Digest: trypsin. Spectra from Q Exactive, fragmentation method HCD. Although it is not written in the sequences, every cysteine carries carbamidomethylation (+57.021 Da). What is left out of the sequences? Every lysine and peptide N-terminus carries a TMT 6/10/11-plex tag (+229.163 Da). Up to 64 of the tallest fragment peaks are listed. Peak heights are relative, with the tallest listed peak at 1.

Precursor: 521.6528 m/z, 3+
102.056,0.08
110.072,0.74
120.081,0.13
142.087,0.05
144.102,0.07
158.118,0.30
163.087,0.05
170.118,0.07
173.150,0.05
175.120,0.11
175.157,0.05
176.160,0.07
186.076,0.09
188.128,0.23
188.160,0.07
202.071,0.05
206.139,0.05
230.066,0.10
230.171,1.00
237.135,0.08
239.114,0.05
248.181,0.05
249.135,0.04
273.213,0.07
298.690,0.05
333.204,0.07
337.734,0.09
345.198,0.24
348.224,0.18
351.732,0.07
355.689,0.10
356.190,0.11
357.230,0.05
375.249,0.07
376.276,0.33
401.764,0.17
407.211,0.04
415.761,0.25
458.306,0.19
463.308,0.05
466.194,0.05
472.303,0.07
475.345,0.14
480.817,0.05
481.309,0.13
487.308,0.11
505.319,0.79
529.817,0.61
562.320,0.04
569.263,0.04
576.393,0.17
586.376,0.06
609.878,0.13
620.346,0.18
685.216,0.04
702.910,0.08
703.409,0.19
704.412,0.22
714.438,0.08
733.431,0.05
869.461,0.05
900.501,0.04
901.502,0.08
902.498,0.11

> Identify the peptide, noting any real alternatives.
1. DKQLN[Deamidated]EK (confident, 99%)

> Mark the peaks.
y1 (376.276), y2 (505.319), y3 (620.346), y4 (733.431), y6++ (609.878), b1 (345.198), b2++ (351.732), b3++ (415.761), b4++ (472.303), b5++ (529.817), y2-H2O (487.308), int KQLN[Deamidated] (714.438), imm. E (102.056), whole tag (230.171)

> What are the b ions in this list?
b1, b2, b3, b4 and b5.

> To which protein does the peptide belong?
ADP-ribose glycohydrolase MACROD1 (Macrod1, Q922B1), residues 145 to 151.

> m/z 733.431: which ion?
You are looking at y4 at m/z 733.431, which corresponds to the last 4 residues (LNEK), charge 1+.

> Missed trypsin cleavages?
1 skipped, after K2.